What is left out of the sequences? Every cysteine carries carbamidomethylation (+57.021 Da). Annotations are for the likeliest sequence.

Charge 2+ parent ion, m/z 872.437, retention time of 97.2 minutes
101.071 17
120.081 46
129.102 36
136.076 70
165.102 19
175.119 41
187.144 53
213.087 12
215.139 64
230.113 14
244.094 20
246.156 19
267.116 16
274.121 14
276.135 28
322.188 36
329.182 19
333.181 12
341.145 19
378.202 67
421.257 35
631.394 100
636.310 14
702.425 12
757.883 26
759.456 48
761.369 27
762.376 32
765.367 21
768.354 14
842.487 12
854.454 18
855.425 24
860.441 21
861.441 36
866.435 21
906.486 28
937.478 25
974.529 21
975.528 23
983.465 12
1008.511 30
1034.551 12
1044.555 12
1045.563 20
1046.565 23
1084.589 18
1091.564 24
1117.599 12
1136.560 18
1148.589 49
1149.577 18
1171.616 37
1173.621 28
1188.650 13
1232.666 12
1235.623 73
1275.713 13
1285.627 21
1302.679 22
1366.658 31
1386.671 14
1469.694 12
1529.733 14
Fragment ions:
175.119 → y(1)
322.188 → y(2)
421.257 → y(3)
631.394 → y(5)
702.425 → y(6)
759.456 → y(7)
906.486 → y(8)
1034.551 → y(9)
1091.564 → y(10)
1148.589 → y(11)
1235.623 → y(12)
1366.658 → y(13)
1529.733 → y(14)
765.367 → y(14)²⁺
215.139 → b(2)
378.202 → b(3)
842.487 → y(8)-CH4SO
1084.589 → y(11)-CH4SO
1171.616 → y(12)-CH4SO
187.144 → a(2)
101.071 → Imm-Q
120.081 → Imm-F
136.076 → Imm-Y
Interpretation: TLYMSGGQM(ox)GAPIVFR
Match confidence: 90%
Modifications: oxidation on M9
Formula: C77H122N20O22S2
Theoretical neutral mass: 1742.8484 Da
Intensity explained: 53%
Bonds covered: 13 of 15
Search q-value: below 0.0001

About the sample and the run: A ground-truth metaproteomics dataset built to benchmark statistical methods for differential protein abundance. Six microbes were grown in biological quadruplicate under one or two conditions (temperature, light, medium, or closely related strains) and their peptides were mixed at defined ratios into three background matrices (mouse feces, sterile corn root, gnotobiotic mouse feces), giving 13 mixes of different complexity in quadruplicate; pure cultures were also measured. Cleaved with trypsin. These are HCD spectra acquired on Orbitrap Exploris 480.